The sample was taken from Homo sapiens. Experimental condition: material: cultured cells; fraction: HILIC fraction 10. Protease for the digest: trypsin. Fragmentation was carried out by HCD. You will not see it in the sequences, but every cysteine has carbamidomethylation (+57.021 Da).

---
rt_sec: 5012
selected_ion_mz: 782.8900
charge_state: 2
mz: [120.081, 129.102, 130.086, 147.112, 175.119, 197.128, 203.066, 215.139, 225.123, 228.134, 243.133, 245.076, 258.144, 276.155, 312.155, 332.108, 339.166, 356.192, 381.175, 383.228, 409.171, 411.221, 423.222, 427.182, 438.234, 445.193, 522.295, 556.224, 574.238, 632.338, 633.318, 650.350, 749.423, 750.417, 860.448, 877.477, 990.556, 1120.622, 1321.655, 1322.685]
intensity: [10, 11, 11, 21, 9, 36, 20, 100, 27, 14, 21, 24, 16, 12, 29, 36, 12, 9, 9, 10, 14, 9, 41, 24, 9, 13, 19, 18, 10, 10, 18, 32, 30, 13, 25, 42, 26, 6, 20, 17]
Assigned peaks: 215.14 = a2; 877.48 = y7; 423.22 = y3; 332.11 = int SDE; 650.35 = y5; 749.42 = y6; 312.16 = b3-H2O; 225.12 = b2-H2O; 990.56 = y8; 860.45 = y7-NH3; 245.08 = int DE; 427.18 = b4-H2O; 147.11 = y1; 243.13 = b2; 203.07 = int SD; 1321.66 = y11; 522.30 = y4; 556.22 = b5-H2O; 633.32 = y5-NH3; 258.14 = y2-H2O; 228.13 = int QV; 445.19 = b4; 276.16 = y2; 130.09 = y1-NH3; 129.10 = y1-H2O; 120.08 = imm(F); 574.24 = b5; 632.34 = y5-H2O; 356.19 = int QVQ
Peptide call: ELSDEIQVQVFEK via the M+1 peak
Est. probability: 90%
Modifications: none
Chemical formula: C69H110N16O25
Monoisotopic mass: 1562.7828 Da
Intensity explained: 83%
Cleavages seen: 10 of 12
Organism: Homo sapiens